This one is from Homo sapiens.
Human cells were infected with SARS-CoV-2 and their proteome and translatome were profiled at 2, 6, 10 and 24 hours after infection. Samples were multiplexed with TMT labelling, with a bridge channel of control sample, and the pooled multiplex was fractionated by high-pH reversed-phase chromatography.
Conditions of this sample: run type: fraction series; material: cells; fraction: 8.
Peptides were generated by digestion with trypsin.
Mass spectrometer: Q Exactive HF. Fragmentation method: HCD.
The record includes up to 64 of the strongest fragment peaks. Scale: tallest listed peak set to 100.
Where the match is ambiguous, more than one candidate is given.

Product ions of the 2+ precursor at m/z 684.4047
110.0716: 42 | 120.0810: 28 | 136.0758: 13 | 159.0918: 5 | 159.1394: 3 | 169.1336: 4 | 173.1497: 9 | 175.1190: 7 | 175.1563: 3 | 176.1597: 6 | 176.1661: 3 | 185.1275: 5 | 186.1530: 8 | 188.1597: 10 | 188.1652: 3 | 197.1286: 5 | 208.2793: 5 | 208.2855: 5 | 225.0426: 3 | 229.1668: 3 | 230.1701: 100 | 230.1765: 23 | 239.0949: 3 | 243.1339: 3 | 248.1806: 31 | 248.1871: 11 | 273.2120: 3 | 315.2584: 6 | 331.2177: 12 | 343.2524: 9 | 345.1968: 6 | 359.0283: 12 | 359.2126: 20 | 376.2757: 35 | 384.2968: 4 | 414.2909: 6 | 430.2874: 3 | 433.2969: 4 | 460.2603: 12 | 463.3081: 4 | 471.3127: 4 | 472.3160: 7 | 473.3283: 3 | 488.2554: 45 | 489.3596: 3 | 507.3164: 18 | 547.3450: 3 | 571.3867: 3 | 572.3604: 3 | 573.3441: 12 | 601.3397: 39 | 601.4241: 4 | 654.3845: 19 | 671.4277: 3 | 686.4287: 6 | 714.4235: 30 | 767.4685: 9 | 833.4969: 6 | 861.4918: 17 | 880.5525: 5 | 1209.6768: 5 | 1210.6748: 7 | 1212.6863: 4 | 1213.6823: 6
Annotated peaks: y1 376.2757; y2 507.3164; y3 654.3845; y4 767.4685; y5 880.5525; b1 359.2126; b2 488.2554; b3 601.3397; b4 714.4235; b5 861.4918; a1 331.2177; a2 460.2603; a3 573.3441; a4 686.4287; a5 833.4969; internal EL 243.1339; imm F 120.0810; intact tag 230.1701
Assignment: [+229.1629]-EELLFMK[+229.1629] - 99%
PTMs: a TMT 6/10/11-plex tag on the N-terminus and a TMT 6/10/11-plex tag on K7 | Monoisotopic mass: 1366.7936 Da | Precursor error: +0.9 ppm | Backbone bonds with an ion: 6 of 6 | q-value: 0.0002 | Measured neutral mass: 1366.795 Da | Residues the ladder does not order: none